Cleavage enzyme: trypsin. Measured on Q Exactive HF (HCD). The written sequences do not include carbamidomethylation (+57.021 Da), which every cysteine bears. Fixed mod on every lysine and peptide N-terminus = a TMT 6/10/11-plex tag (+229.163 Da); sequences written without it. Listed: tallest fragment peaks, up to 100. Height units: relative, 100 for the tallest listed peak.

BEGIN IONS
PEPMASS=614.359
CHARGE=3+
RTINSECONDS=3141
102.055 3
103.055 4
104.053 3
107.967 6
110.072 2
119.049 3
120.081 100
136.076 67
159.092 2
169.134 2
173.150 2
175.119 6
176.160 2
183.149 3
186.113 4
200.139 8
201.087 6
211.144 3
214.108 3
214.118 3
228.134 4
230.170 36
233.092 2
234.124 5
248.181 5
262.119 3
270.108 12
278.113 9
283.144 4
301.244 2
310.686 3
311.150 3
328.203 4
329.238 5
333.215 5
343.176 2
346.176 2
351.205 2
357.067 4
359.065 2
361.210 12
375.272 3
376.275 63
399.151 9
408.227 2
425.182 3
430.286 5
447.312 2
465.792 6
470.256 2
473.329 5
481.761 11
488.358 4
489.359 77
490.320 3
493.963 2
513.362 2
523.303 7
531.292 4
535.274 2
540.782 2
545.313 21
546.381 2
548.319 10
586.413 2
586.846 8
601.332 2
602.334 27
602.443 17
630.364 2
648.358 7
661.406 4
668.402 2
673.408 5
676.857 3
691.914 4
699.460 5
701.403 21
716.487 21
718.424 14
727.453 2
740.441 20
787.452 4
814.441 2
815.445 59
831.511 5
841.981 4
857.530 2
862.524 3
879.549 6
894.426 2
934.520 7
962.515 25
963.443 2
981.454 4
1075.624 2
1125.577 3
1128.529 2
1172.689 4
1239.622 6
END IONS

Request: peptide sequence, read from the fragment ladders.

A precursor at m/z 614.359 with charge 3+ means a neutral mass of 1840.055 Da.

Starting from water plus a proton (19.018), the y series reads from the C-terminus:
y1 376.275: +357.257 = K(+229.16)
y2 489.359: +113.084 = L/I
y3 602.443: +113.084 = L/I
y4 716.487: +114.044 = N
y5 879.549: +163.062 = Y
The whole peptide (MH+) lies 961.51 above the last y ion, matching a gap that this step does not resolve

b ions read from the N-terminal end; the starting point is a proton (1.007):
b1 329.238: +328.231 = V with the terminal +229.16
b2 430.286: +101.048 = T
b3 545.313: +115.027 = tentatively D
b4 602.334: +57.021 = G
b5 701.403: +99.069 = V
b6 815.445: +114.042 = N
b7 962.515: +147.070 = F
b8 1125.577: +163.062 = Y
b9 1239.622: +114.045 = N
(MH+ - H2O) less the final b ion: 583.43 = a gap that this step does not resolve

Putting the steps together: VT(115.027 Da)GVNFYNLLK. This is not a full sequence. I and L are not distinguished.

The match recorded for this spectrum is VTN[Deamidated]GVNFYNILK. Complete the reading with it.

The gap of 115.027 is N[Deamidated], calculated 115.027.
The peptide's calculated mass is 1840.050 Da.

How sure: 99%
Peak annotations: 120.081: F immonium, 136.076: Y immonium, 200.139: internal NI-CO, 214.118: internal VN, 228.134: internal NI, 230.170: cleaved tag, 234.124: internal NF-CO, 262.119: internal NF, 278.113: internal YN, 301.244: a1+, 329.238: b1+, 376.275: y1+, 425.182: internal NFY, 430.286: b2+, 489.359: y2+, 545.313: b3+, 602.334: b4+, 602.443: y3+, 673.408: a5+, 699.460: y4-NH3+, 701.403: b5+, 716.487: y4+, 787.452: a6+, 815.445: b6+, 862.524: y5-NH3+, 879.549: y5+, 934.520: a7+, 962.515: b7+, 1125.577: b8+, 1239.622: b9+